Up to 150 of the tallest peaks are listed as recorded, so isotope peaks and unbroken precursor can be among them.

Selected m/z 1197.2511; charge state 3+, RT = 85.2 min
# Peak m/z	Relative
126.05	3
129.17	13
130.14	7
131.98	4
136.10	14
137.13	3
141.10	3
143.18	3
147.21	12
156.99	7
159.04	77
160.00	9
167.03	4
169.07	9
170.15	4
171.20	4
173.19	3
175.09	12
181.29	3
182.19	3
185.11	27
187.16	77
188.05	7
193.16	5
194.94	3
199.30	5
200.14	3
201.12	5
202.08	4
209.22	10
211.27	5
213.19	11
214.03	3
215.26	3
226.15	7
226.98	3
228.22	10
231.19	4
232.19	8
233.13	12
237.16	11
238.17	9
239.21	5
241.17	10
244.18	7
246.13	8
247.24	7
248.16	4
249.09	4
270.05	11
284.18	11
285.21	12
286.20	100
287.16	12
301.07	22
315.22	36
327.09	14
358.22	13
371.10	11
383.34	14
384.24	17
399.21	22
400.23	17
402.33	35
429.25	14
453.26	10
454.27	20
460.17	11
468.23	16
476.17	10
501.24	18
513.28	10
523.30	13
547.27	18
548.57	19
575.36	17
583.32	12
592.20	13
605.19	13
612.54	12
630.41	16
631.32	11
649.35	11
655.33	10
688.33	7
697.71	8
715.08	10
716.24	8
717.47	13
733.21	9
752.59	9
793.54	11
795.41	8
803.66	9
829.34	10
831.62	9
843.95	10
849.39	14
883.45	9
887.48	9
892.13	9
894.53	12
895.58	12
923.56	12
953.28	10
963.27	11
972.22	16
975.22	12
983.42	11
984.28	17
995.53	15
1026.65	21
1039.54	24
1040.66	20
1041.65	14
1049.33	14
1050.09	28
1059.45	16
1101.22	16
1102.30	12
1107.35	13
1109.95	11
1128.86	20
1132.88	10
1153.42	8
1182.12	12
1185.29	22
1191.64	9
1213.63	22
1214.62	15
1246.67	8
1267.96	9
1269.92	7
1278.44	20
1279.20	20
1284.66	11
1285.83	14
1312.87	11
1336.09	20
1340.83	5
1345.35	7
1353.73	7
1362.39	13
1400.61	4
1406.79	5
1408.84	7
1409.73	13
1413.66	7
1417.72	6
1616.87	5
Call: SVVINPYFDWGVDRPPSHDYADTVIYEAHVK 90%
PTMs: none; Protein: Glycogen debranching enzyme GlgX (glgX, I7GFV2); Taxon: Mycolicibacterium smegmatis; Measured neutral mass: 3588.731 Da; Residues the ladder does not order: S1-V2, P6-F8, D9-W10, G11-V12, D13-D19, Y20-D22, T23-Y26
Assignments: Y immonium 136.10 | y1 147.21 | W immonium 159.04 | b2-H2O 169.07 | b2 187.16 | y2 246.13 | b3 286.20 | y3 383.34 | b4 399.21 | y4 454.27 | b5 513.28 | y5 583.32 | y9 1059.45 | y19++ 1107.35 | y21++ 1185.29 | y23++ 1336.09 | y12 1408.84 | b25-H2O++ 1413.66

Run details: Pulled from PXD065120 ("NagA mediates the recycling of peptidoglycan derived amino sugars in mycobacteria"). Derived from Mycolicibacterium smegmatis. The sample: material: whole cells; medium: Middlebrook 7H9; time: mid-exponential phase (OD600 0.8); genotype: wild type. Digested with trypsin. Tandem mass spectra were obtained on Orbitrap Fusion. Low-resolution MS/MS; allow 0.5 m/z on fragment masses.